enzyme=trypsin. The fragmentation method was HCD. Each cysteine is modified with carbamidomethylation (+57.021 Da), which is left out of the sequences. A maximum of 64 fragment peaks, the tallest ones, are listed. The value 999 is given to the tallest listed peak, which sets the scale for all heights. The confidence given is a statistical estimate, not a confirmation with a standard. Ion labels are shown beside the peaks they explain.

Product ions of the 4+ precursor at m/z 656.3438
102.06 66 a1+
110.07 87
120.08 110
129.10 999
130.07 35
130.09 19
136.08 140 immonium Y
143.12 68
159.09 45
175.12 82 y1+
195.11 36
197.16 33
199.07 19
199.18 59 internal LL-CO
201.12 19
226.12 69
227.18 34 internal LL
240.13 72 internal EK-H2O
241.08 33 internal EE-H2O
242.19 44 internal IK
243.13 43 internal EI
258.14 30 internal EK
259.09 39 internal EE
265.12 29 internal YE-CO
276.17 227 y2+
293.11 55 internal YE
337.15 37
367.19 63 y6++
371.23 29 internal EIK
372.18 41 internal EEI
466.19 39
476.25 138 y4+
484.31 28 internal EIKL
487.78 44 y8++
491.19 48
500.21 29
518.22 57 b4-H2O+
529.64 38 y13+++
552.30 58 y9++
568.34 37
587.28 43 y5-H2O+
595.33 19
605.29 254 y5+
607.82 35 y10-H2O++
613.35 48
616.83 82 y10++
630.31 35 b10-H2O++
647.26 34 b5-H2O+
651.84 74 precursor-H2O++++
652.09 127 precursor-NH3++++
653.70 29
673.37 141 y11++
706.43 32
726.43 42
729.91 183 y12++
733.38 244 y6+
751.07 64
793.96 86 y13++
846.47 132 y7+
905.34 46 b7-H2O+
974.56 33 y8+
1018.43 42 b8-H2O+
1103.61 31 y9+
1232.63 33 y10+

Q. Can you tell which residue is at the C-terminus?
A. It is arginine (R).

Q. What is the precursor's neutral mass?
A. It is 2621.346 Da, since (m/z − 1.00728) × 4 gives that value.

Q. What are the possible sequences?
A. EDKYEEEIKLLEEKLKEAETR
Reliability: 0.98

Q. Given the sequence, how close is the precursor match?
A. The error is +1.0 ppm, given a calculated m/z of 656.3432.